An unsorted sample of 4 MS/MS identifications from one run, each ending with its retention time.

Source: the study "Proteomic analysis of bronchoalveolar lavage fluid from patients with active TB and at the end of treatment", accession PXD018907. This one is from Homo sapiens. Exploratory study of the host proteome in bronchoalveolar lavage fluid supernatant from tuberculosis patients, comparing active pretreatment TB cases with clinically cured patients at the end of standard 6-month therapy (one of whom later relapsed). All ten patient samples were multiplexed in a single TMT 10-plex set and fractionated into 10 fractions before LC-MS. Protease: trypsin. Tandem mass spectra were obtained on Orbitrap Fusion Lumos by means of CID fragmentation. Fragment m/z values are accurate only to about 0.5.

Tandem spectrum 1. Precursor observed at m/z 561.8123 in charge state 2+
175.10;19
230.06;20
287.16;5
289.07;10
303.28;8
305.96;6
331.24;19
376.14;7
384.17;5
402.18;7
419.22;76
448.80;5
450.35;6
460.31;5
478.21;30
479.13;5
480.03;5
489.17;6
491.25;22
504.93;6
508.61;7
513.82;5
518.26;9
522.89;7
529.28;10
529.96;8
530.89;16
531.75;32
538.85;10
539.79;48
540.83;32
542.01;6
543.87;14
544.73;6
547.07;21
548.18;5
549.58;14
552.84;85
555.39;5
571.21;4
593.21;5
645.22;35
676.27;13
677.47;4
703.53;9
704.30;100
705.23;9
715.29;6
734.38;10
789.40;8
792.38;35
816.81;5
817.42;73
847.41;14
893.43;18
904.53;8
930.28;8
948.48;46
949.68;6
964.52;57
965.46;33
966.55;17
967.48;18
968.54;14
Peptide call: (tmt)-TFPELMR 0.99
Matched peaks:
y(1)+	175.10
y(2)-NH3+	289.07
a(1)+	303.28
b(1)+	331.24
y(3)-NH3+	402.18
y(3)+	419.22
a(2)+	450.35
b(2)-H2O+	460.31
b(2)+	478.21
b(2)+ isotope	479.13
parent-H2O++	552.84
y(5)+	645.22
b(4)+	704.30
b(4)+ isotope	705.23
a(5)+	789.40
y(6)+	792.38
b(5)+	817.42
b(6)+	948.48
b(6)+ isotope	949.68
Recorded at 70.5 min

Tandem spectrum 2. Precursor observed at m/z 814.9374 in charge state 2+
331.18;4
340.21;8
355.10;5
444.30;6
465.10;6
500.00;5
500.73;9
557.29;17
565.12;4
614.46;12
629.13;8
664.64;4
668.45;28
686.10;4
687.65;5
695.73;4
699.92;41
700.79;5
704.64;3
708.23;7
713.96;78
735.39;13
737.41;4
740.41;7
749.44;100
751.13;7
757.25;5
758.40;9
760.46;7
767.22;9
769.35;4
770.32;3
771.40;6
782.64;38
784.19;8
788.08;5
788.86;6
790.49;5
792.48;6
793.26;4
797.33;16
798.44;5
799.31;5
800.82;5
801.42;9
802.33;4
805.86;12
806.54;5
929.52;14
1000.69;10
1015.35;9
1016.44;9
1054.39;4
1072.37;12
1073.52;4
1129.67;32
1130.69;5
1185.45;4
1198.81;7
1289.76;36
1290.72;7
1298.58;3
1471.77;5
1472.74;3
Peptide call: (tmt)-TLLGPAFAEC(cam)HAL 0.99
Matched peaks:
b(1)+	331.18
y(3)+	340.21
b(2)+	444.30
b(3)+	557.29
b(4)+	614.46
y(5)+	629.13
y(6)+	699.92
y(6)+ isotope	700.79
b(11)++	713.96
b(12)++	749.44
b(6)+	782.64
parent-H2O++	805.86
b(7)+	929.52
b(8)+	1000.69
y(9)+	1015.35
y(10)-H2O+	1054.39
y(10)+	1072.37
y(10)+ isotope	1073.52
b(9)+	1129.67
b(9)+ isotope	1130.69
y(11)+	1185.45
b(10)+	1289.76
b(10)+ isotope	1290.72
y(12)+	1298.58
Recorded at 85.3 min

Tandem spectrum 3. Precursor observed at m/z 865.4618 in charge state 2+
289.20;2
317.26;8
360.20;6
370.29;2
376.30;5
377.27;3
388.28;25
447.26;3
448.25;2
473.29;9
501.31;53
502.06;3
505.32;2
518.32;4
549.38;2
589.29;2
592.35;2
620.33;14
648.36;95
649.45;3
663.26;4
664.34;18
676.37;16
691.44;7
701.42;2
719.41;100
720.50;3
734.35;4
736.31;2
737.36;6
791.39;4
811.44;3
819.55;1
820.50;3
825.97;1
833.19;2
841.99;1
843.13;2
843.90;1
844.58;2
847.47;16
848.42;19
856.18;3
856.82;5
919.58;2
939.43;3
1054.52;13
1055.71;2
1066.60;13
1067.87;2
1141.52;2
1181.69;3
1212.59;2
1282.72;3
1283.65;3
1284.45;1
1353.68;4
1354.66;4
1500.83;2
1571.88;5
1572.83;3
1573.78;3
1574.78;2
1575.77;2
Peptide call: (tmt)-FATDFQDSAAAK(tmt) 0.99
Matched peaks:
y(1)+	376.30
b(1)+	377.27
y(2)+	447.26
b(2)+	448.25
y(3)-NH3+	501.31
y(3)+	518.32
b(4)+	664.34
y(5)+	676.37
y(6)+	791.39
b(5)+	811.44
b(6)+	939.43
b(7)+	1054.52
b(7)+ isotope	1055.71
y(8)+	1066.60
b(8)+	1141.52
y(9)+	1181.69
b(9)+	1212.59
y(10)+	1282.72
b(10)+	1283.65
b(10)+ isotope	1284.45
y(11)+	1353.68
b(11)+	1354.66
Recorded at 69.9 min

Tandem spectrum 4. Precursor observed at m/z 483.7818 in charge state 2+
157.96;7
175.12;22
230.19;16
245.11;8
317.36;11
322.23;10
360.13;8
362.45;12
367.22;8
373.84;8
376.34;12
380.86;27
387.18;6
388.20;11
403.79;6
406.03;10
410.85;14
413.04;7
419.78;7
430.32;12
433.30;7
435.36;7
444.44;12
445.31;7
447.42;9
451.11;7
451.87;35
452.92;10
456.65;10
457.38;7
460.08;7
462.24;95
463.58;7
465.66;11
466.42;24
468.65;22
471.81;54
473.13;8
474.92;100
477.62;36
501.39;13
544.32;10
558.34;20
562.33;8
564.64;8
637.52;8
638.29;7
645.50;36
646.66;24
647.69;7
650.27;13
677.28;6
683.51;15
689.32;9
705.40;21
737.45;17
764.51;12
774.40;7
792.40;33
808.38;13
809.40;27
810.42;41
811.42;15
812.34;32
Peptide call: (tmt)-SAIGFSR 0.98
Matched peaks:
y(1)+	175.12
y(2)-NH3+	245.11
b(2)+	388.20
parent-H2O++	474.92
b(3)+	501.39
b(4)+	558.34
y(5)-NH3+	562.33
y(6)+	650.27
b(5)+	705.40
b(6)-H2O+	774.40
b(6)+	792.40
Recorded at 47.4 min